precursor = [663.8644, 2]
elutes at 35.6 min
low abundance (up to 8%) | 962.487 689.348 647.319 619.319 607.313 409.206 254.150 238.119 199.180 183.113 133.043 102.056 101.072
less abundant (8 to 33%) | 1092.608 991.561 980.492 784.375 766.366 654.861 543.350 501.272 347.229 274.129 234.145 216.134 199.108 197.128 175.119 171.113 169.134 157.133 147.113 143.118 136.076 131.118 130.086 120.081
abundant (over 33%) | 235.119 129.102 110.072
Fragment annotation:
147.113,y(1) +K
234.145,y(2) +S
347.229,y(3) +L
543.350,y(5) +PV
991.561,y(9)
1092.608,y(10) +T
235.119,b(2) +HP
784.375,b(7)
980.492,b(9) +PV
129.102,y(1)-H2O
130.086,y(1)-NH3
216.134,y(2)-H2O
766.366,b(7)-H2O
962.487,b(9)-H2O
654.861,parent-H2O^2
169.134,int PV-CO
171.113,int PT-CO
197.128,int PV
199.108,int PT
647.319,int PTGPFF
110.072,imm H
120.081,imm F
Proposed peptide: HPTGPFFPVLSK - confident, 99%
PTMs: none | Mass error: +0.8 ppm | Matched intensity: 74%

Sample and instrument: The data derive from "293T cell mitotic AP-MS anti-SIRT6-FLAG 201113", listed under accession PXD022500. The sample analysed here came from Homo sapiens. Recorded for this sample: strain: HEK293T; material: cells; treatment: paclitaxel (mitotic arrest); time: mitosis; medium: DMEM with 10% fetal bovine serum; extract: anti-FLAG immunoprecipitation, in-gel digest. Digestion protease: trypsin. Instrument and fragmentation method: Q Exactive HF, HCD.